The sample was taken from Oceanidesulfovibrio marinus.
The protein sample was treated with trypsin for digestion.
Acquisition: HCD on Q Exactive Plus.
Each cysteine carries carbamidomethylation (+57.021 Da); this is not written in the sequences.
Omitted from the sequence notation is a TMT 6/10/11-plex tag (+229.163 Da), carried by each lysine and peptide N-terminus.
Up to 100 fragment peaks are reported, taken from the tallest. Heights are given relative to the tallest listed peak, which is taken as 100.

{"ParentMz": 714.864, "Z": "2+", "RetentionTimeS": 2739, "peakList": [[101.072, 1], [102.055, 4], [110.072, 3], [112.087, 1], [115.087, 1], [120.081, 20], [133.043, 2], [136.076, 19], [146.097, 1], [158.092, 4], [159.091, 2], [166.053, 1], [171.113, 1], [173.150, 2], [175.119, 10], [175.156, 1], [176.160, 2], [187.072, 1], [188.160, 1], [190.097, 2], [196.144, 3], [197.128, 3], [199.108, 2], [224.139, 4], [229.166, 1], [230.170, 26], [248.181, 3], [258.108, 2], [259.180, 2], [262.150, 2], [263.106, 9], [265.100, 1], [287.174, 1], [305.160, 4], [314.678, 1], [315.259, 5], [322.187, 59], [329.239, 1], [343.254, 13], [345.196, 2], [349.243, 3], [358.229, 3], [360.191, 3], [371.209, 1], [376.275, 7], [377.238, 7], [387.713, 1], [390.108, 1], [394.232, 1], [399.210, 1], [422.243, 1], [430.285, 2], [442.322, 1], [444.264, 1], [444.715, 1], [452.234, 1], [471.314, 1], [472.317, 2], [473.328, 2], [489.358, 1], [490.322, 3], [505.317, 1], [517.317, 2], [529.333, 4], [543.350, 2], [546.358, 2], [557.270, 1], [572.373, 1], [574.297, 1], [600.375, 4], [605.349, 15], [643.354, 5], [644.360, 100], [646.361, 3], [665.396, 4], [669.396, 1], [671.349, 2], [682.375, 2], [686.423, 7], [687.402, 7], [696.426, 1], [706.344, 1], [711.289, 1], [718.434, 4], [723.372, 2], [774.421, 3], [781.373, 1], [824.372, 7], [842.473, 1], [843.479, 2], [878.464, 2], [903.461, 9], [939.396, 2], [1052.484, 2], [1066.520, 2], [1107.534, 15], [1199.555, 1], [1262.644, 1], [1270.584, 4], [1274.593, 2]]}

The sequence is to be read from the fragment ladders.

The precursor ion at m/z 714.864 carries charge 2+, so its neutral mass is 1427.713 Da.

y ions read from the C-terminal end; the starting point is water plus a proton (19.018):
y1 175.119: +156.101 = R
y2 322.187: +147.068 = F
y? 711.289: +389.102 = a gap, left open
y? 824.372: +113.083 = L/I
y? 939.396: +115.024 = D
y? 1052.484: +113.088 = L/I
Gap from the last y ion to MH+: 376.24 = F with the terminal +229.16

b series, N-terminal end first, starting from the mass of a proton (1.007):
b1 377.238: +376.231 = F with the terminal +229.16
b2 490.322: +113.084 = L/I
b3 605.349: +115.027 = D
b4 718.434: +113.085 = L/I
b5 878.464: +160.030 = C(+57.02)
b? 1107.534: +229.070 = tentatively D + N, order unknown
From the end of the b ladder to the whole peptide (MH+, less water): 303.18 = tentatively F + R, order unknown

What the steps support is FLDLC{229.070}FR; they leave the rest open. Leu and Ile weigh the same, so both are written L.

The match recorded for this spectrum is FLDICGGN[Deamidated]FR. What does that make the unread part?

GGN[Deamidated] weighs 229.070, for the gap of 229.070.
Its calculated mass is 1427.707 Da, and the precursor gives 1427.713.

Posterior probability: 0.99
Fragment annotation: 175.119 is y1, 322.187 is y2, 711.289 is y6, 824.372 is y7, 939.396 is y8, 1052.484 is y9, 377.238 is b1, 490.322 is b2, 605.349 is b3, 718.434 is b4, 878.464 is b5, 1107.534 is b8, 158.092 is y1-17, 305.160 is y2-17, 472.317 is b2-18, 349.243 is a1, 706.344 is parent-17(2+), 390.108 is CGGN[Deamidated] internal, 112.087 is R-17 immonium, 120.081 is F immonium, 133.043 is C(cam) immonium, 230.170 is tag ion